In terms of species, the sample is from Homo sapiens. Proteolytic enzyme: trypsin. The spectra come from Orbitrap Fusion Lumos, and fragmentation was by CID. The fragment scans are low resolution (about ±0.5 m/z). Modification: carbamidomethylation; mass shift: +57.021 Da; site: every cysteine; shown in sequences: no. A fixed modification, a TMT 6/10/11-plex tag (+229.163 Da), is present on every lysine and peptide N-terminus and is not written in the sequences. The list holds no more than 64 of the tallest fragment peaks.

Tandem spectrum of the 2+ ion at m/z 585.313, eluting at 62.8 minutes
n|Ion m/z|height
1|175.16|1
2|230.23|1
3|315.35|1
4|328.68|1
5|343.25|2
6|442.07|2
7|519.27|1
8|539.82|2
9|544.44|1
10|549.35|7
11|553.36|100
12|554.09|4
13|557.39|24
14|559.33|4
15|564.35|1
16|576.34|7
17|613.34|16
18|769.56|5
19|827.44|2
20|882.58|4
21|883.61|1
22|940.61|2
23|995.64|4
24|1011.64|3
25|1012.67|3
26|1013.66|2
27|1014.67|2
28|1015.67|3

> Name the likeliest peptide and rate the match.
IVDFGM[+15.9949]SR
Reliability: high, 99%

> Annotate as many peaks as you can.
175.16 = y1 | 613.34 = y5 | 343.25 = b1 | 557.39 = b3 | 995.64 = b7 | 315.35 = a1 | 576.34 = parent-H2O 2+

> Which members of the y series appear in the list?
y1 and y5.

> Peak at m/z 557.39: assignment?
m/z 557.39 = b3; the first 3 residues (IVD), charge 1+.